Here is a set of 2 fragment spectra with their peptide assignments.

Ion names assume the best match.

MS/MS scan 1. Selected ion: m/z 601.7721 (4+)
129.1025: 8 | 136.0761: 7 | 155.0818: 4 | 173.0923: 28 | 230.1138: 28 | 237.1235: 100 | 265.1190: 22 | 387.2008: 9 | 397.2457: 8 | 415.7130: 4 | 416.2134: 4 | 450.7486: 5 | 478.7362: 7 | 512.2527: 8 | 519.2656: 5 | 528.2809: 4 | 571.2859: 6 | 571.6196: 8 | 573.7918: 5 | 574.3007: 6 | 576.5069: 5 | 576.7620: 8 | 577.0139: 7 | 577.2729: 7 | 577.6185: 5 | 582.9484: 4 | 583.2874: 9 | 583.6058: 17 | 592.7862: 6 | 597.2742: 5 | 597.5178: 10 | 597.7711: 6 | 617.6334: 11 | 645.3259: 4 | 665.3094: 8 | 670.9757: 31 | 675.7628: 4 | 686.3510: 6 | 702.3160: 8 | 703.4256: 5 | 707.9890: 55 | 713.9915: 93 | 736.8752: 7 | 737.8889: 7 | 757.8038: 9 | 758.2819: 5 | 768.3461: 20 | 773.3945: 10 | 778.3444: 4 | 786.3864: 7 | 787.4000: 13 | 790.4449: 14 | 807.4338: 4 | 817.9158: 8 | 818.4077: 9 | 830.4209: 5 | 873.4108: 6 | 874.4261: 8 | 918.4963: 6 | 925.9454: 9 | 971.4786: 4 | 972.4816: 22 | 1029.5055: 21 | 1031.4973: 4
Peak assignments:
  136.0761 immonium Y
  237.1235 a2
  265.1190 b2
  450.7486 y8-H2O(2+)
  528.2809 y9(2+)
  576.5069 y19(4+)
  576.7620 y19(4+) 13C
  577.0139 y19(4+) 13C2
  597.2742 p-H2O(4+)
  597.5178 p-NH3(4+)
  597.7711 p-NH3(4+) 13C
  617.6334 y16(3+)
  645.3259 y11(2+)
  670.9757 y17(3+)
  713.9915 y18(3+)
  737.8889 y13(2+)
  768.3461 y19(3+)
  790.4449 y7
  817.9158 y14(2+)
  918.4963 y8
  925.9454 y16(2+)
Peptide call: TYEC(+57.02)SEC(+57.02)GKSFHQSSSLLQR, 0.99
Precursor error: +0.4 ppm
Share of listed intensity explained: 48%
Backbone bonds with an ion: 10 of 19

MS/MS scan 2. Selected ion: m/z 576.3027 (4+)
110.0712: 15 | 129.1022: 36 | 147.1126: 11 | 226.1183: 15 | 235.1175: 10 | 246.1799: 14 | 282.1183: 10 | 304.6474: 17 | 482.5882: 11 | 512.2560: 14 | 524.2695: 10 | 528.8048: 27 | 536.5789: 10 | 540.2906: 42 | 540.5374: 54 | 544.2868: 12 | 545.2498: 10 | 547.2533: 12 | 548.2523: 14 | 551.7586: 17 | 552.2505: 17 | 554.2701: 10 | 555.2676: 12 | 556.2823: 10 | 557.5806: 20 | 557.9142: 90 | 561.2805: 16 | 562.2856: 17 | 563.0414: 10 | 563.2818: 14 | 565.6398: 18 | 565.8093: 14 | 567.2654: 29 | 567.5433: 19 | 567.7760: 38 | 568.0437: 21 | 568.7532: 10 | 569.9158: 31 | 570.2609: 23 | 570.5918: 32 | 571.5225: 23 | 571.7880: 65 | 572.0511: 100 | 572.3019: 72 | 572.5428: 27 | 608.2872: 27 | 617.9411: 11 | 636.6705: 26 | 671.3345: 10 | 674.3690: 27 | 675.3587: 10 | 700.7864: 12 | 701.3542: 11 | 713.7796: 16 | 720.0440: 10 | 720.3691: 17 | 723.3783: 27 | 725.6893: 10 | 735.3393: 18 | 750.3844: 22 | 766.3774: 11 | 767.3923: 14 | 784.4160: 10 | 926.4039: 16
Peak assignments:
  110.0712 immonium H
  129.1022 y1-H2O
  147.1126 y1
  282.1183 b3
  304.6474 y5(2+)
  512.2560 y9(2+)
  540.2906 y18(4+)
  540.5374 y18(4+) 13C
  556.2823 y14(3+)
  565.6398 b15(3+)
  572.0511 p-NH3(4+)
  572.3019 p-NH3(4+) 13C
  608.2872 y5
  636.6705 y16(3+)
  674.3690 y17(3+)
  720.0440 y18(3+)
Peptide call: GSHLIQHQKIHTGEKPFGC(+57.02)K, 0.90
Precursor error: +0.7 ppm
Share of listed intensity explained: 35%
Backbone bonds with an ion: 7 of 19

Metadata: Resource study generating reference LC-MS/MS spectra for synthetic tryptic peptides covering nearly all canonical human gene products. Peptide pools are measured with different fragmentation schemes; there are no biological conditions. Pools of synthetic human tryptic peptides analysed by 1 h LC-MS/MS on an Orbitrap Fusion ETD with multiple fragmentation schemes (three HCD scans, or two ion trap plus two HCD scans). The sample: run type: standard. The fragmentation method was HCD. These are synthetic peptides, not a digest.